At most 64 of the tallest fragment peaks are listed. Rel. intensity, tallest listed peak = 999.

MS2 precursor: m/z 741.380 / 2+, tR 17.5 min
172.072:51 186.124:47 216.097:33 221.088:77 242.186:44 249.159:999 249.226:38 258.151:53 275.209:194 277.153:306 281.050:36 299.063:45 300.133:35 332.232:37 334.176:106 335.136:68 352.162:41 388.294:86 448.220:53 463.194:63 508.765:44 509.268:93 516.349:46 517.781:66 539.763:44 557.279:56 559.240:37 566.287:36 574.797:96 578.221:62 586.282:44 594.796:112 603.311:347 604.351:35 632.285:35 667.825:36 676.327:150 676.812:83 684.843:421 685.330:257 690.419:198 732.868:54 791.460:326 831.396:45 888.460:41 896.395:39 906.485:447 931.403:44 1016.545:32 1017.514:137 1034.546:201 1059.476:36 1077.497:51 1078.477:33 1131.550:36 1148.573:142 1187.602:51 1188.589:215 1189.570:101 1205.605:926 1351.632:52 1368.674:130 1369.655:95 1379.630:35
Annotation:
y2 +KK 275.209
y3 +L 388.294
y4 +Q 516.349
y6 +SS 690.419
y7 +T 791.460
y8 +D 906.485
y9 +Q 1034.546
y9(2+) 517.781
y10 +N 1148.573
y10(2+) 574.797
y11 +G 1205.605
y11(2+) 603.311
y12 +Y 1368.674
y12(2+) 684.843
b2 +IY 277.153
b3 +G 334.176
b4 +N 448.220
y9-H2O 1016.545
y9-NH3 1017.514
y9-H2O(2+) 508.765
y9-NH3(2+) 509.268
y10-NH3 1131.550
y10-NH3(2+) 566.287
y11-H2O 1187.602
y11-NH3 1188.589
y11-NH3(2+) 594.796
y12-NH3 1351.632
y12-NH3(2+) 676.327
b11-H2O 1189.570
a2 249.159
parent-NH3(2+) 732.868
internal-GN 172.072
internal-SQ 216.097
internal-LK 242.186
internal-YGN 335.136
internal-YGNQ 463.194
Candidate: IYGNQDTSSQLKK (near certain)
PTMs: none; Theoretical neutral mass: 1480.7522 Da; Explained intensity: 81%; Observed mass: 1480.745 Da

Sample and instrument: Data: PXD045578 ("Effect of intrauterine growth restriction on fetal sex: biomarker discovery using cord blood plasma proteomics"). Taxon: Homo sapiens. Plasma reduced with DTT, alkylated with iodoacetamide, S-trap trypsin digestion, HLB desalting; nanoLC C18 120 min gradient on Orbitrap Fusion Lumos, DDA with ion-trap HCD MS/MS. Conditions of this sample: material: cord blood plasma. The protease here was trypsin. Spectra were recorded on Orbitrap Fusion Lumos using HCD fragmentation.